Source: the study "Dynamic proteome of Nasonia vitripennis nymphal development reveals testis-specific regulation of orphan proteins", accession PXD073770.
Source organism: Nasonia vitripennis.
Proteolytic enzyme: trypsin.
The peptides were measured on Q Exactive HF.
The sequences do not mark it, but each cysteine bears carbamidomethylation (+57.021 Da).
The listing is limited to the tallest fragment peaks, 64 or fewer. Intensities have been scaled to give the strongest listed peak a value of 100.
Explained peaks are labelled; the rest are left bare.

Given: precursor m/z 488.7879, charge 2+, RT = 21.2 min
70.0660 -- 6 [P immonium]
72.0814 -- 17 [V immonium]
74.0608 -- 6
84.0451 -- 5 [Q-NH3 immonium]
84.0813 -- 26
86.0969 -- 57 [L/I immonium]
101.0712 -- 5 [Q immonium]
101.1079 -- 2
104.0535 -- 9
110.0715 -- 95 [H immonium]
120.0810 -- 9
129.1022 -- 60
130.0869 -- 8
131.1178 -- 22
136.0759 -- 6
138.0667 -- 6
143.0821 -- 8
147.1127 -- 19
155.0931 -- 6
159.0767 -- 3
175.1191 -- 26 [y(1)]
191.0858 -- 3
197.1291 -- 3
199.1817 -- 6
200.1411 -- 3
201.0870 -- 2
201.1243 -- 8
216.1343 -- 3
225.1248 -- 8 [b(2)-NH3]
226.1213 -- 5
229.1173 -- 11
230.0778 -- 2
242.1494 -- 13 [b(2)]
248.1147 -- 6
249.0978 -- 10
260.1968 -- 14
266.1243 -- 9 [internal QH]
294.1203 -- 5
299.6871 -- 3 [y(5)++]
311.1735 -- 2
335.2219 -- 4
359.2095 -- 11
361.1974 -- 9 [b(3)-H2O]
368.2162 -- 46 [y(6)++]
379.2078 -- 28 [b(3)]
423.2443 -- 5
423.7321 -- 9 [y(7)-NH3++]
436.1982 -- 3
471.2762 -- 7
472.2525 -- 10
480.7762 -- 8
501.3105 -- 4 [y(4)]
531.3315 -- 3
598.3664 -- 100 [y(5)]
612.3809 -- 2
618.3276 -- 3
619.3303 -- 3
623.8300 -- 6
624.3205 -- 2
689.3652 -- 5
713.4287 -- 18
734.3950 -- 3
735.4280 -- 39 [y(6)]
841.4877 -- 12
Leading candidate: LQHPNIVR
Confidence in the match: 90%
Next best: nothing close
Modifications: none; Chemical formula: C43H73N15O11; Matched intensity: 56%; Bond coverage: 4 of 7; Observed mass: 975.561 Da